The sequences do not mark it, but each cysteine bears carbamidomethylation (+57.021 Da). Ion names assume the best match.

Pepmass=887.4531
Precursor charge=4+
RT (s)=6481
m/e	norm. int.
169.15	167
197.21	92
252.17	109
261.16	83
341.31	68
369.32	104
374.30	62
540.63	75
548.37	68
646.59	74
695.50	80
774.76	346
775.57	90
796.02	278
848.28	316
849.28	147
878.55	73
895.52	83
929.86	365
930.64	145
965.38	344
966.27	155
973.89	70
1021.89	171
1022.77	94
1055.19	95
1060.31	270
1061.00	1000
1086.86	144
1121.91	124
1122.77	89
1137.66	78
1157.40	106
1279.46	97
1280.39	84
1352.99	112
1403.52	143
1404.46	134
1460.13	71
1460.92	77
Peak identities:
252.17 → b3-H2O
341.31 → a4
369.32 → b4
540.63 → y9^2
646.59 → y11^2
774.76 → y14^2
848.28 → y15^2
929.86 → y16^2
965.38 → y17^2
973.89 → y26^3
1021.89 → y18^2
1060.31 → y28^3
1121.91 → y20^2
1157.40 → y21^2
1279.46 → y23^2
1352.99 → y24^2
1403.52 → y25^2
1460.13 → y26^2
Top hit: ATPVPYLTFDEAAELAYFGAQVLHPQSMRPAR [probable]
Mods: none | Protein: Aspartokinase 1, chloroplastic (AK1, Q9LYU8) | Protein's organism: Arabidopsis thaliana | Measured neutral mass: 3545.783 Da

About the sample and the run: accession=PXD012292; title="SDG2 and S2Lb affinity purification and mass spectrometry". The sample was sourced from Arabidopsis thaliana. Affinity purification-mass spectrometry was used to identify proteins interacting with the Arabidopsis histone H3K4 methyltransferase SDG2 and the COMPASS-like subunit S2Lb. Immunoprecipitates from myc-SDG2 and S2Lb-GFP expressing seedlings were compared with wild-type seedling controls across biological replicates. Experimental condition: material: seedlings; time: 10 days old. Digestion: trypsin. Acquisition was done on Orbitrap Fusion. Low-resolution MS/MS; allow 0.5 m/z on fragment masses.